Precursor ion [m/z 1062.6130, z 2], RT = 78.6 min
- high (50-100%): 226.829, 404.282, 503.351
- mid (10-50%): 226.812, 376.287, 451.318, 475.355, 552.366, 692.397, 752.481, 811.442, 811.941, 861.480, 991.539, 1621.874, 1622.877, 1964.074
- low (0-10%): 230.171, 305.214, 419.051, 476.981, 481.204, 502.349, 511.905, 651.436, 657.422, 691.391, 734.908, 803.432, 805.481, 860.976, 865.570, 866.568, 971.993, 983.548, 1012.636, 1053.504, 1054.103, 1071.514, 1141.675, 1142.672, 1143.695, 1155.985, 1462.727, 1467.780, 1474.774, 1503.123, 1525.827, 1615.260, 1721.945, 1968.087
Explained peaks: 404.282 b1, 503.351 b2, 552.366 y2, 1621.874 y13, 376.287 a1, 752.481 y4, 451.318 y1, 811.442 y13(2+), 475.355 a2, 861.480 y14(2+) 13C, 651.436 y3, 866.568 y5 13C, 865.570 y5, 657.422 b4, 305.214 tag ion, 1142.672 y7 13C, 1012.636 y6, 481.204 internal-PGPGGD, 1141.675 y7, 860.976 y14(2+), 1054.103 parent-NH3(2+), 983.548 b8
Best match: (tmtpro)-VVPGPGGDEFLTVTK(tmtpro)
Probability: 99%
Elemental formula: C85[13C]14H160N18[15N]4O28
Monoisotopic mass: 2123.2124 Da
Mass error: -0.4 ppm
Backbone bonds with an ion: 10 of 14
Source protein: Oxidoreductase family protein (Bd1496, Q6MMX6)
Protein positions: 245-259
Taxon: Bdellovibrio bacteriovorus
Precursor neutral mass: 2123.211 Da

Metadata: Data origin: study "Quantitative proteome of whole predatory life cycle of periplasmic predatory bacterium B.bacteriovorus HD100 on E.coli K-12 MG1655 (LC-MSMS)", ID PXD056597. This one is from Bdellovibrio bacteriovorus HD100. Conditions of this sample: strain: HD100 and K-12 MG1655; material: cell pellet; genotype: wild type; medium: Ca/HEPES buffer. Digestion: trypsin. The mass spectrometer was Orbitrap Fusion Lumos.